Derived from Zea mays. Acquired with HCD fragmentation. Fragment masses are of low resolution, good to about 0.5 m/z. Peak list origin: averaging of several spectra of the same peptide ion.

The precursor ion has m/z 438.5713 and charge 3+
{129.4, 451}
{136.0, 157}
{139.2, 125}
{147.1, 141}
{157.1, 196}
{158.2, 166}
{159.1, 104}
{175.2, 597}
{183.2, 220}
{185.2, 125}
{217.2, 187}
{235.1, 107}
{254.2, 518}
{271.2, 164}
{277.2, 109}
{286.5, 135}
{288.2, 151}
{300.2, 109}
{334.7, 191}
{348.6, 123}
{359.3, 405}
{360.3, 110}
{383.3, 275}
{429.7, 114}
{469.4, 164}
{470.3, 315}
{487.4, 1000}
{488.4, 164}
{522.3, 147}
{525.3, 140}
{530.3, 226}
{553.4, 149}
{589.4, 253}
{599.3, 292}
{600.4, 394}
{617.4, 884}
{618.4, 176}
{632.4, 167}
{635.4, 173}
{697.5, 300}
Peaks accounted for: 175.2 (y1 +R); 288.2 (y2 +I); 359.3 (y3 +A); 487.4 (y4 +Q); 600.4 (y5 +L); 697.5 (y6 +P); 254.2 (b2 +RP); 383.3 (b3 +E); 530.3 (b4 +M(ox)); 617.4 (b5 +S); 157.1 (y1-18); 271.2 (y2-17); 470.3 (y4-17); 599.3 (b5-18); 469.4 (y4-18 or b8-18(2+)); 360.3 (y3 13C); 488.4 (y4 13C); 618.4 (b5 13C)
Suggested sequence: RPEM(ox)SPLQAIR - very strong
Calculated monoisotopic mass: 1312.6922 Da
Intensity explained: 64%